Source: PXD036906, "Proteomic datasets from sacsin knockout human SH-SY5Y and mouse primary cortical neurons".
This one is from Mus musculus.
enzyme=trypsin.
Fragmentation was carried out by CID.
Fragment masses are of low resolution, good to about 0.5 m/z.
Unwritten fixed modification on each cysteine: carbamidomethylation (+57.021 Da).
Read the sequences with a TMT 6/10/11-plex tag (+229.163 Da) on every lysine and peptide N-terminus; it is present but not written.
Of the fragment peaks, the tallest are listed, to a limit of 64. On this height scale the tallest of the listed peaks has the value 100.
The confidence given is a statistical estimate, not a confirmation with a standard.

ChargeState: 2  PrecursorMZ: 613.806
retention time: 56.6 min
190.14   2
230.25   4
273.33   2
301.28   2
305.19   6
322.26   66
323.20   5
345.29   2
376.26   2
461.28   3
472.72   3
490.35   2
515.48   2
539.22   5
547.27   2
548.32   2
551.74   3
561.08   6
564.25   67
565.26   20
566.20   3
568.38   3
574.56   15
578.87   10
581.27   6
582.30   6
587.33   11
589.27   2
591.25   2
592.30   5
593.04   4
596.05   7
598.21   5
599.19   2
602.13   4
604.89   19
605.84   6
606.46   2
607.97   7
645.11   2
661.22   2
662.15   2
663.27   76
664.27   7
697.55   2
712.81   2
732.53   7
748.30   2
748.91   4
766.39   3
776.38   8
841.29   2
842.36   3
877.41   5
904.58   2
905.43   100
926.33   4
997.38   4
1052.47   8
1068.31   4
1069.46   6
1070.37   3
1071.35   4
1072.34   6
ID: ACSDLEFR (0.99)
Calculated mass: 1225.5964 Da
Matched intensity: 67%
Cleavages seen: 6 of 7
Source protein: Testican-3 (Spock3, Q8BKV0)
Residues: 200-207
Protein's organism: Mus musculus
Measured neutral mass: 1225.597 Da
Fragment ions: 301.28 b1, 305.19 y2-NH3, 322.26 y2, 461.28 b2, 564.25 y4, 565.26 y4 M+1, 604.89 precursor-H2O++, 661.22 y5-H2O, 663.27 b4, 664.27 b4 M+1, 766.39 y6, 776.38 b5, 877.41 a6, 905.43 b6, 926.33 y7, 1052.47 b7